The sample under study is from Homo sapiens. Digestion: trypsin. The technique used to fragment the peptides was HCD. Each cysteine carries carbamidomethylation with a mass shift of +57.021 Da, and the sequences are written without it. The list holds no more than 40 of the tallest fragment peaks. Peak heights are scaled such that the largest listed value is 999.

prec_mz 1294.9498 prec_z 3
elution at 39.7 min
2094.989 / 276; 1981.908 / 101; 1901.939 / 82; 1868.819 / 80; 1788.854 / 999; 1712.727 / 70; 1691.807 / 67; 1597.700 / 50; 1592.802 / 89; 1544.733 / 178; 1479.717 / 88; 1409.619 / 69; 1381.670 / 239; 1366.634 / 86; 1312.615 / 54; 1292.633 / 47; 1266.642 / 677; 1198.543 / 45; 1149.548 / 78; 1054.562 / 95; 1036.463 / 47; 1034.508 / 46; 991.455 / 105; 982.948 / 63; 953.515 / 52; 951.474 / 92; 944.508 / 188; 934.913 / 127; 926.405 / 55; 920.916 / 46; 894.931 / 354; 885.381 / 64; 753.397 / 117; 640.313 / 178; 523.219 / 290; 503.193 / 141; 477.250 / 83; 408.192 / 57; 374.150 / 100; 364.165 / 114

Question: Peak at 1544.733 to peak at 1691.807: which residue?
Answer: The difference is 147.074, which corresponds to phenylalanine (F), residue mass 147.068.

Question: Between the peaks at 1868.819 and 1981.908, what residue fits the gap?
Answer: The interval measures 113.089 and matches leucine or isoleucine (L/I), residue mass 113.084.

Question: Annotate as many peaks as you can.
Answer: {"364.165": "y3", "374.150": "b3", "408.192": "internal PFY", "477.250": "y4", "503.193": "b4", "523.219": "internal PFYD", "640.313": "y5", "753.397": "y6", "885.381": "b16^2", "894.931": "y15^2", "926.405": "b17-NH3^2", "934.913": "b17^2", "951.474": "y16^2", "953.515": "y8", "982.948": "b18-NH3^2", "991.455": "b18^2", "1034.508": "b9", "1054.562": "y9", "1266.642": "y11", "1381.670": "y12", "1409.619": "b12", "1544.733": "y13", "1597.700": "b14", "1691.807": "y14", "1712.727": "b15", "1788.854": "y15", "1868.819": "b17", "1901.939": "y16", "1981.908": "b18", "2094.989": "b19"}

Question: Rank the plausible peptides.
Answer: NMQEPIALHEMDTSN[Deamidated]GVLLPFYDPDTSIIYLCGK 99%